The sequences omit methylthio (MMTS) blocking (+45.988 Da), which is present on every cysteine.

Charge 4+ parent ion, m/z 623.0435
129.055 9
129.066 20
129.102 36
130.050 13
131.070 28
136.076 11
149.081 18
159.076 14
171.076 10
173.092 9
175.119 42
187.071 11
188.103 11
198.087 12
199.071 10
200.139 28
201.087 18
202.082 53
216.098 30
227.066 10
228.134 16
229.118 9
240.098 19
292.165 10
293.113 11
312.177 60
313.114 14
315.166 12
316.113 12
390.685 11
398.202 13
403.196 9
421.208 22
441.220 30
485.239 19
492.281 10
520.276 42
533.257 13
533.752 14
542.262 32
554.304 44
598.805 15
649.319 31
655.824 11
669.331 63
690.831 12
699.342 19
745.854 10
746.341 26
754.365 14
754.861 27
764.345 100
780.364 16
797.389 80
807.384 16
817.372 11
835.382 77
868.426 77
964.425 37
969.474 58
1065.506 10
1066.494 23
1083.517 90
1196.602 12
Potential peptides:
1) KYEVEDAEQSNINTAQDLEHR | high
Mods: none; Chemical formula: C103H161N31O41; Mass error: -0.7 ppm; Bonds covered: 19 of 20; Protein: Eukaryotic translation initiation factor 3 subunit B (AXG93_2646s1190, A0A176W7B0); Position in protein: 654-674
Annotation:
129.055 9 n/a
129.066 20 n/a
129.102 36 n/a
130.050 13 n/a
131.070 28 n/a
136.076 11 immonium Y
149.081 18 n/a
159.076 14 DA-CO internal
171.076 10 n/a
173.092 9 TA internal
175.119 42 y1
187.071 11 DA internal
188.103 11 QS-CO internal
198.087 12 QS-H2O internal
199.071 10 n/a
200.139 28 NI-CO internal
201.087 18 AE internal
202.082 53 SN internal
216.098 30 QS internal
227.066 10 n/a
228.134 16 NI internal
229.118 9 EV internal
240.098 19 n/a
292.165 10 b2
293.113 11 YE internal
312.177 60 y2
313.114 14 n/a
315.166 12 SNI internal
316.113 12 EDA internal
390.685 11 y6-NH3 2+
398.202 13 n/a
403.196 9 b3-H2O
421.208 22 b3
441.220 30 y3
485.239 19 y8 2+
492.281 10 a4
520.276 42 b4
533.257 13 y9-H2O 2+
533.752 14 y9-NH3 2+
542.262 32 y9 2+
554.304 44 y4
598.805 15 y10 2+
649.319 31 b5
655.824 11 y11 2+
669.331 63 y5
690.831 12 y12-NH3 2+
699.342 19 y12 2+
745.854 10 n/a
746.341 26 b6-H2O
754.365 14 y13-H2O 2+
754.861 27 y13-NH3 2+
764.345 100 b6
780.364 16 y6-NH3
797.389 80 y6
807.384 16 a7
817.372 11 b7-H2O
835.382 77 b7
868.426 77 y7
964.425 37 b8
969.474 58 y8
1065.506 10 y9-H2O
1066.494 23 y9-NH3
1083.517 90 y9
1196.602 12 y10

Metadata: The sample originates from Marchantia polymorpha. Digestion: trypsin. Run on Orbitrap Exploris 480, fragmented with HCD.